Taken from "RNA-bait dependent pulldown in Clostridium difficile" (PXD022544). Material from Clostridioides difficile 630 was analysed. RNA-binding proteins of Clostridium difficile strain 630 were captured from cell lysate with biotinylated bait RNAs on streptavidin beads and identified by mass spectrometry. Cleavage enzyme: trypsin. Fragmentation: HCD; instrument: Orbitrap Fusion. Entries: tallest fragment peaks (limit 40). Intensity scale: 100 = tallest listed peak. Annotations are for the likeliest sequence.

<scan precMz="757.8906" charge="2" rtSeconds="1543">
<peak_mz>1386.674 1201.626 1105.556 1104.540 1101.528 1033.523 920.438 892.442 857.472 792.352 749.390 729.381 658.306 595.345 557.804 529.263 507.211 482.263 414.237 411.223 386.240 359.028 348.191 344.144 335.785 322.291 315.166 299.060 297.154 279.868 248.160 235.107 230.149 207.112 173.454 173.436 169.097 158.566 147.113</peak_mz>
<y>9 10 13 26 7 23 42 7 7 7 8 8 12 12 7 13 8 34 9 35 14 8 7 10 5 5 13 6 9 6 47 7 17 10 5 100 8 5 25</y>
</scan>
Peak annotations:
248.160	y2
920.438	b8
411.223	y3
482.263	y4
1104.540	b10
147.113	y1
1033.523	b9
230.149	y2-H2O
386.240	a4
529.263	b5
315.166	b3
658.306	b6
595.345	y5
207.112	int(AY-CO)
344.144	int(EVD)
297.154	b3-H2O
1386.674	y12
414.237	b4
749.390	p-NH3^2
169.097	b2-NH3
507.211	int(DEVY)
892.442	a8
1101.528	y9
235.107	int(AY)
348.191	int(YIA)
857.472	y7
Call: KGEVDEVYIAYTK (0.99)
Chemical formula: C69H107N15O23; Precursor error: +0.1 ppm; Intensity explained: 70%; Bond coverage: 10 of 12; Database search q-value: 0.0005; From protein: ATP synthase gamma chain (atpG, Q180W7); Position in protein: 158-170; Neutral mass: 1513.767 Da